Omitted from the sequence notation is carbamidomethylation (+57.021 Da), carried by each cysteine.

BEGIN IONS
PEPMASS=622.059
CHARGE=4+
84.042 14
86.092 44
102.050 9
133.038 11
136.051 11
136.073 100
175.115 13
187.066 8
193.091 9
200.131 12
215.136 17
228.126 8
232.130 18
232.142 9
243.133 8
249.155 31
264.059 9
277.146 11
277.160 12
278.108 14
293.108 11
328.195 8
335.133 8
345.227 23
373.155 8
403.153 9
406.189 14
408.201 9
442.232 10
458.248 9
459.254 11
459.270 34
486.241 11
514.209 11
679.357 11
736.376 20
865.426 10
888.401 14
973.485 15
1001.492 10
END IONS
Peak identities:
136.073  imm(Y)
232.142  y2+
277.160  b2+
328.195  y3-NH3+
345.227  y3+
459.270  y4+
679.357  y6+
736.376  y7+
865.426  y8+
Candidates: {"LYELCEIAREELTEGGYNIGR": "90%"}
Elemental formula: C107H169N29O37S
Matched intensity: 36%
Backbone bonds with an ion: 7 of 20
Precursor neutral mass: 2484.207 Da

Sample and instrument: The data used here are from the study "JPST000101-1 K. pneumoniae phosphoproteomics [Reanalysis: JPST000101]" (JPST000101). Taxonomy: Klebsiella pneumoniae. The sample: extract: phosphopeptide enrichment. Cleaved with trypsin. The spectra were recorded on TripleTOF 5600.